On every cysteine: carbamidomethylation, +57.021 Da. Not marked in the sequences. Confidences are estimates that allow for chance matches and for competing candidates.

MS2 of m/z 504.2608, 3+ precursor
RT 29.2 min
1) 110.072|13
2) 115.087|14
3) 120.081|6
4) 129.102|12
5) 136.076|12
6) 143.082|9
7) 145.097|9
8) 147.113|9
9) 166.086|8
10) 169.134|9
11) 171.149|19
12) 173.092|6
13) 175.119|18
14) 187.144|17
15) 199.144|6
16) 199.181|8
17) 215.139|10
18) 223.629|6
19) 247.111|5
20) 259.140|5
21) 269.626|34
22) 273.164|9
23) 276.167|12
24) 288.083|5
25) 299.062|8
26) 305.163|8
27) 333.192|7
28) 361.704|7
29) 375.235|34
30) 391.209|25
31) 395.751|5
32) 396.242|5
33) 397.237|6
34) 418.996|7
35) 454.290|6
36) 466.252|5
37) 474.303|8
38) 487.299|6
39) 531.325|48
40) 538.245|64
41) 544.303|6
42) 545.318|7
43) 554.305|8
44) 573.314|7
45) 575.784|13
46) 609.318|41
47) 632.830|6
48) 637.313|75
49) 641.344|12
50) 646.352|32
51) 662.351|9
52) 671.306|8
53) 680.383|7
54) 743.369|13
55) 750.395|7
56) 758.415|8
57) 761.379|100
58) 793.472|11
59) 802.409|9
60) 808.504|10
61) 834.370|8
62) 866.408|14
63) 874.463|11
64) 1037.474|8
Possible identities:
1. RYAM[Oxidation]VIDDGVVTR 0.99
PTMs: oxidation on M4
Error: -0.3 ppm
Share of listed intensity explained: 63%
Bond coverage: 10 of 12
Precursor neutral mass: 1509.761 Da
Fragment matches: 761.379 y7; 637.313 b5; 538.245 b4; 531.325 y5; 609.318 a5; 375.235 y3; 269.626 b4^2; 646.352 y6; 391.209 b3; 171.149 internal-VV-CO; 175.119 y1; 743.369 y7-H2O; 276.167 y2; 136.076 immonium Y; 874.463 y8; 474.303 y4; 1037.474 b9; 750.395 b6; 573.314 b5-CH4SO; 199.144 internal-VV; 288.083 internal-DDG; 247.111 internal-M[Oxidation]V; 259.140 y2-NH3

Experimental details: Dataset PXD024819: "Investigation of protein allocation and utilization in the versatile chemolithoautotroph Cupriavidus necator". Organism: Cupriavidus necator H16. The peptides come from proteins digested with trypsin. Instrument and fragmentation method: Q Exactive HF, HCD.